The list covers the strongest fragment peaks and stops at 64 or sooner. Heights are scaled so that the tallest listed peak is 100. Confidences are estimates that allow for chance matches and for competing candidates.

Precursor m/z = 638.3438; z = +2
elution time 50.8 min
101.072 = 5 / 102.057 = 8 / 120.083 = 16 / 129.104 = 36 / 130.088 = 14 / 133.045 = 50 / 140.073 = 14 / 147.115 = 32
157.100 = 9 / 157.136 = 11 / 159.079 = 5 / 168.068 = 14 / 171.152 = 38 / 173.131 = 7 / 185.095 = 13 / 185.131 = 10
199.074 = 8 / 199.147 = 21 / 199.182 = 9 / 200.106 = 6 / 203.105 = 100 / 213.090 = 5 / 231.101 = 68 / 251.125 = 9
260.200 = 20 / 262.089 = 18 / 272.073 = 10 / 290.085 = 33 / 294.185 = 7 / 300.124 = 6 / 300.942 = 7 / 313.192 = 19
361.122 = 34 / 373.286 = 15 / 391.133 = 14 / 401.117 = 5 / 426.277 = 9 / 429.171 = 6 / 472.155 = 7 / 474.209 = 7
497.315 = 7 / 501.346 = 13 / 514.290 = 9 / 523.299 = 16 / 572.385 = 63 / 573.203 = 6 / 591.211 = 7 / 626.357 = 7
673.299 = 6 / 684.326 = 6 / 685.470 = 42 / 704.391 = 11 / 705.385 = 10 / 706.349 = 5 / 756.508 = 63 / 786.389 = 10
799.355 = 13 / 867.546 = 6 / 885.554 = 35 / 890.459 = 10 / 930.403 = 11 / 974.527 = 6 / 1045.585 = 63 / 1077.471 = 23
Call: TEC(cam)EAIAQLIK
Est. probability: 99%
Other possibilities: none found
Mods: carbamidomethylation on C3 | Elemental formula: C54H94N14O19S | Calculated monoisotopic mass: 1274.6540 Da | Precursor error: +14.9 ppm | Intensity explained: 72% | Cleavages seen: 9 of 10 | Organism: Brochothrix thermosphacta | Measured neutral mass: 1274.673 Da | Residues whose order the peaks leave open: T1-E2
Ions assigned: 203.11 = a(2); 231.10 = b(2); 756.51 = y(7); 572.39 = y(5); 1045.59 = y(9); 133.05 = imm C(cam); 685.47 = y(6); 129.10 = y(1)-H2O; 885.55 = y(8); 361.12 = int(C(cam)EA); 290.09 = int(EC(cam)); 147.12 = y(1); 260.20 = y(2); 313.19 = int(IAQ); 262.09 = int(EC(cam)-CO); 523.30 = y(9)²⁺; 373.29 = y(3); 130.09 = y(1)-NH3; 391.13 = b(3); 501.35 = y(4); 157.14 = int(AI-CO); 272.07 = int(EC(cam)-H2O); 185.13 = int(AI); 426.28 = int(IAQL); 514.29 = y(9)-H2O²⁺; 102.06 = imm E; 474.21 = int(C(cam)EAI); 591.21 = b(5); 573.20 = b(5)-H2O; 200.11 = int(AQ); 867.55 = y(8)-H2O; 213.09 = b(2)-H2O; 101.07 = imm Q
Likely also present: VVFMDSSTDFK (2+), giving 199.15 = b(2); 294.19 = y(2); 684.33 = y(6); 799.36 = y(7); 930.40 = y(8); 1077.47 = y(9)

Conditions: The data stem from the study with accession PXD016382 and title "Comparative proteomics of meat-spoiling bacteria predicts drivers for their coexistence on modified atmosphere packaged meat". Sample details: material: bacterial cells; medium: meat simulation medium; time: exponential growth phase. Digestion protease: trypsin. The peptide ions were fragmented by HCD; the mass spectrometer was Q Exactive HF-X.